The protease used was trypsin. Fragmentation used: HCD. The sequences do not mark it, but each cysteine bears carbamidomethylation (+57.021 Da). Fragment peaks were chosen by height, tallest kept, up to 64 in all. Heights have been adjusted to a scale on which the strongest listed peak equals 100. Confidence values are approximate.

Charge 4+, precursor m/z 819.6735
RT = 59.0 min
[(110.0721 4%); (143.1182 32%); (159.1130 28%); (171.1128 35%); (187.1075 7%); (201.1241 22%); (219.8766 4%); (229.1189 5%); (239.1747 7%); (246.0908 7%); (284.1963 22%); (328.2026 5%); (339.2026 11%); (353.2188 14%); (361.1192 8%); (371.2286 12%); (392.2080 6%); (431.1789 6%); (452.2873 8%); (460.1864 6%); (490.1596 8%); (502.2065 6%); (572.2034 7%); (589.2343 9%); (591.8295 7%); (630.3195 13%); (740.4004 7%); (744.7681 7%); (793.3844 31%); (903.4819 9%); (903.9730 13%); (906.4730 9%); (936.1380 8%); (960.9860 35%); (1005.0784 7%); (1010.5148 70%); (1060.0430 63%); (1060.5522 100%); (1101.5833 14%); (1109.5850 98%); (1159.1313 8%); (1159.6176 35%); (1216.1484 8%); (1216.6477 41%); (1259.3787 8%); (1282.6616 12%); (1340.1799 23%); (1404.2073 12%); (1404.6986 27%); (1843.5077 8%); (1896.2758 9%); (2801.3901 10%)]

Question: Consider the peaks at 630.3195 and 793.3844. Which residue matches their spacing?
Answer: The spacing of 163.0649 matches tyrosine (Y), whose residue mass is 163.0633.

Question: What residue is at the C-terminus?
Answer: Lysine [K].

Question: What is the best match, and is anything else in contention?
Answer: GLLSVEDMNVVVVDWNRGATTLIYTHASSK 0.99

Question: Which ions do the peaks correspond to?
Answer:
- imm H, 110.0721
- a2, 143.1182
- SV-CO internal, 159.1130
- b2, 171.1128
- SV internal, 187.1075
- LS internal, 201.1241
- VE internal, 229.1189
- MN internal, 246.0908
- b3, 284.1963
- b4-H2O, 353.2188
- DMN internal, 361.1192
- b4, 371.2286
- y4, 392.2080
- SVED internal, 431.1789
- b5-H2O, 452.2873
- DMNV internal, 460.1864
- EDMN internal, 490.1596
- y6, 630.3195
- y7, 793.3844
- y16++, 903.4819
- y8, 906.4730
- y25+++, 936.1380
- y17++, 960.9860
- y18++, 1010.5148
- y19++, 1060.0430
- y19++ M+1, 1060.5522
- y20++, 1109.5850
- y21++, 1159.1313
- y22++, 1216.1484

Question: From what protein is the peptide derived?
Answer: Lipase member H (LIPH, Q8WWY8), residues 94 to 123.

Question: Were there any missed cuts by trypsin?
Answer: 1; cleavage was missed after R17.

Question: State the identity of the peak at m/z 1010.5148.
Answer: Peak at m/z 1010.5148, assigned y18++: the last 18 residues (VDWNRGATTLIYTHASSK), charge 2+.